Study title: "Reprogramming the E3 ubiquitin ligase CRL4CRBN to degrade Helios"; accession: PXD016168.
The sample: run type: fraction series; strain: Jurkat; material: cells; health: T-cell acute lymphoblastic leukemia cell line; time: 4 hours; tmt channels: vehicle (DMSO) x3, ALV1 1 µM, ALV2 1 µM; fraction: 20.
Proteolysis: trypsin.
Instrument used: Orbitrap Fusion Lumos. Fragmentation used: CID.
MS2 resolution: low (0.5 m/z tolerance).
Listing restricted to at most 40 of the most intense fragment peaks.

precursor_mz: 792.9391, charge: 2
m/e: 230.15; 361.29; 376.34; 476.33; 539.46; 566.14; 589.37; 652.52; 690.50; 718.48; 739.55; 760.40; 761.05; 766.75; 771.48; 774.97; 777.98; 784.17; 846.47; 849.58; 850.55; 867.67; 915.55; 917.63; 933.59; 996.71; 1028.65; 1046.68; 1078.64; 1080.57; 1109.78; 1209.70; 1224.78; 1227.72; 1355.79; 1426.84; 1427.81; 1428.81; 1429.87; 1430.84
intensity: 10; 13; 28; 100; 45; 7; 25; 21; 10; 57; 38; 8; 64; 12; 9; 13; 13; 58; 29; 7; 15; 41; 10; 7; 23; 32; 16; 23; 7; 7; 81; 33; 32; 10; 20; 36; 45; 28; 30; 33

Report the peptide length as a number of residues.
Residue count: 9.

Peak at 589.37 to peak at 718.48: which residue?
Difference 129.11, in line with glutamate (E) (residue mass 129.04).

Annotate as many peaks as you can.
376.34 is y1 +K(tmt); 539.46 is y2 +Y; 652.52 is y3 +L; 739.55 is y4 +S; 867.67 is y5 +Q; 996.71 is y6 +E; 1109.78 is y7 +I; 1224.78 is y8 +D; 361.29 is b1 +(tmt)-M; 476.33 is b2 +D; 589.37 is b3 +I; 718.48 is b4 +E; 846.47 is b5 +Q; 933.59 is b6 +S; 1046.68 is b7 +L; 1209.70 is b8 +Y; 849.58 is y5-H2O; 850.55 is y5-NH3; 915.55 is b6-H2O; 1028.65 is b7-H2O; 690.50 is a4; 784.17 is precursor-H2O²⁺

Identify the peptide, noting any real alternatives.
- (tmt)-MDIEQSLYK(tmt) (99%)